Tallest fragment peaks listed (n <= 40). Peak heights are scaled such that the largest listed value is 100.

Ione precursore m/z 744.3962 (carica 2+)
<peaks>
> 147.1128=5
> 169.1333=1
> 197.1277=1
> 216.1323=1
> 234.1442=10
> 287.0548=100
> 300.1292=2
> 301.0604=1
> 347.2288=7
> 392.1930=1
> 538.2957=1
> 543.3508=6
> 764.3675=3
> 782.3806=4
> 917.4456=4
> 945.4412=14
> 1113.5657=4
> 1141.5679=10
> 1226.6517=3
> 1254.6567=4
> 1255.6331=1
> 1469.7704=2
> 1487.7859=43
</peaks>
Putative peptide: [+27.9949]-DRLPANSYPVLSK - likely, 80%; alternatively something else - long shot, 20%
Observed mass: 1486.778 Da
Fragment annotation:
147.1128 → y1
216.1323 → y2-H2O
234.1442 → y2
300.1292 → b2
347.2288 → y3
538.2957 → y10++
543.3508 → y5
764.3675 → b7-H2O
782.3806 → b7
917.4456 → a8
945.4412 → b8
1113.5657 → a10
1141.5679 → b10
1226.6517 → a11
1254.6567 → b11
1487.7859 → prec

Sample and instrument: This sample is of Caenorhabditis elegans origin. The sample: material: whole worm lysate, RNA bait pulldown; time: gravid adult; medium: NGM plates with E. coli HB101. Proteins were cut into peptides with trypsin. Data were collected on Q Exactive. Where isotope peaks gave a fragment's charge, it was converted to its singly charged m/z.